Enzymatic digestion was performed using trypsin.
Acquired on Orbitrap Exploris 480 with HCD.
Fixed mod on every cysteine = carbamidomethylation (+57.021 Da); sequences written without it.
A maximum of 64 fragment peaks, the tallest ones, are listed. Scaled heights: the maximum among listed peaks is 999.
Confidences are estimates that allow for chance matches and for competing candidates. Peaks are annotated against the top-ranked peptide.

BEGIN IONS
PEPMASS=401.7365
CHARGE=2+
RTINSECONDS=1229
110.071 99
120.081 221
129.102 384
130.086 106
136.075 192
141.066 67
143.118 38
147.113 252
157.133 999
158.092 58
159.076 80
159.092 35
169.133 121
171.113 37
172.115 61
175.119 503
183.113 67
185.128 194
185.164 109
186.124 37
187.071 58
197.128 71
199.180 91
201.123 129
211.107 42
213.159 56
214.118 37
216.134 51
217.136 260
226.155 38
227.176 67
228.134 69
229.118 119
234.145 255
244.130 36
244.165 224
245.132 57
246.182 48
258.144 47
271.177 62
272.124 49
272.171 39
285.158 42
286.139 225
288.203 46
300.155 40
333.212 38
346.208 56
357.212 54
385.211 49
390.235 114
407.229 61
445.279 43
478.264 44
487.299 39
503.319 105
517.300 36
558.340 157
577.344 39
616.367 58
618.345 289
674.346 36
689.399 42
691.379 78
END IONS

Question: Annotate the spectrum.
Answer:
mz,ion
147.113,y1+
234.145,y2+
333.212,y3+
390.235,y4+
503.319,y5+
618.345,y6+
185.128,b2+
300.155,b3+
129.102,y1-H2O+
130.086,y1-NH3+
216.134,y2-H2O+
357.212,y7-H2O++
157.133,a2+
244.130,internal-GVS
286.139,internal-DLG
385.211,internal-DLGV

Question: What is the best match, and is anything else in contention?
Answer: AIDLGVSK (99%)

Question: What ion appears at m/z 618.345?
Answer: The peak at m/z 618.345 is assigned to y6+, which represents the last 6 residues (DLGVSK), charge 1+.

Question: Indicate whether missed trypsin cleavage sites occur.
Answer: It has none.

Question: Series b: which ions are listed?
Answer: b2 and b3.

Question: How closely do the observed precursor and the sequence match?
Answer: The expected m/z is 401.7371, making the error -1.5 ppm.